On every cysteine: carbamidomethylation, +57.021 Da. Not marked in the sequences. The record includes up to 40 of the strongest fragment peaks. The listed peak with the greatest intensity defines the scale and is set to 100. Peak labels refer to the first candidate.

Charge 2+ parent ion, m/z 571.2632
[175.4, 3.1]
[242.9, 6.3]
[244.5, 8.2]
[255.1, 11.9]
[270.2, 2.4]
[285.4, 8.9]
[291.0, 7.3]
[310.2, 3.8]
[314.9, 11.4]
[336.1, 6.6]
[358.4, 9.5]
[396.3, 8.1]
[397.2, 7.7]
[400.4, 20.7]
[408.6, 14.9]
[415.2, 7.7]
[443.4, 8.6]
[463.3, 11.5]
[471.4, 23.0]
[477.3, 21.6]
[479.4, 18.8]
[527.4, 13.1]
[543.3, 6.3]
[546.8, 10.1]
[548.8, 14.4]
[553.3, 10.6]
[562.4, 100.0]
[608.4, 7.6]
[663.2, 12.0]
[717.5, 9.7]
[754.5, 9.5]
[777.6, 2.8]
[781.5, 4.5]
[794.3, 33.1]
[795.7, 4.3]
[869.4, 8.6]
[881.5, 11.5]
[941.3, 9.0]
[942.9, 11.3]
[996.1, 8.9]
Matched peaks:
479.4	y4
608.4	y5 +E
794.3	y7 +DA
941.3	y8 +F
471.4	y8^2
463.3	b4
663.2	b6 +AE
881.5	b8 +AM[Oxidation]
562.4	precursor-H2O^2
Sequences that fit: {"VTFDAEAM[Oxidation]NK": "high"}
Modifications: oxidation on M8; Chemical formula: C48H76N12O18S; Calculated monoisotopic mass: 1140.5121 Da; Bonds covered: 6 of 9; Organism: Homo sapiens; Residues the ladder does not order: V1-T2, A7-M8, N9-K10

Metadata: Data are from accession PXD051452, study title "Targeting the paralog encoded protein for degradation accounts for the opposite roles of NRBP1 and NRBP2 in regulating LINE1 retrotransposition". Derived from Homo sapiens. The peptides result from digestion with trypsin. Fragment masses are of low resolution, good to about 0.5 m/z.